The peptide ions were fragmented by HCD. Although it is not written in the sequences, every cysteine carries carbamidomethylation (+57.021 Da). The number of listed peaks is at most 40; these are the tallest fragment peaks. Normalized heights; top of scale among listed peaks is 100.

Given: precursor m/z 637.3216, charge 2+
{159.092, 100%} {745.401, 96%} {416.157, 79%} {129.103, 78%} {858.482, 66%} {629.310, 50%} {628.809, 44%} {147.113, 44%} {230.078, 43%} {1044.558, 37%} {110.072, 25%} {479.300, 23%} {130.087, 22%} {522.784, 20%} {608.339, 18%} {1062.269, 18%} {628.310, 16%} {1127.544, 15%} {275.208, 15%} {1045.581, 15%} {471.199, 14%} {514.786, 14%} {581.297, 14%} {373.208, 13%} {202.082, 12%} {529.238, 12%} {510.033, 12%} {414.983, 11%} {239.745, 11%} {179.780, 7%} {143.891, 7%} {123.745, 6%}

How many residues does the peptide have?
10 residues in total.

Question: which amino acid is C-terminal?
It is lysine (K).

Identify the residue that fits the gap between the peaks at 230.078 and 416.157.
The gap amounts to 186.079; the matching residue is tryptophan (W) at residue mass 186.079.

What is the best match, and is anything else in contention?
NDWLHEGFKK (prob. 99%)

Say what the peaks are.
147.113 y1 +K, 275.208 y2 +K, 479.300 y4 +GF, 608.339 y5 +E, 745.401 y6 +H, 373.208 y6++, 858.482 y7 +L, 1044.558 y8 +W, 522.784 y8++, 230.078 b2 +ND, 416.157 b3 +W, 529.238 b4 +L, 1127.544 b9, 129.103 y1-H2O, 130.087 y1-NH3, 202.082 a2, 628.310 prec-H2O++, 628.809 prec-NH3++, 471.199 int(HEGF), 110.072 H immonium, 159.092 W immonium, 629.310 prec-NH3++ iso1

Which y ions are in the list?
y1, y2, y4, y5, y6, y7 and y8.

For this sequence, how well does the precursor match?
The calculated m/z equals 637.3198; accordingly, the error equals +2.8 ppm.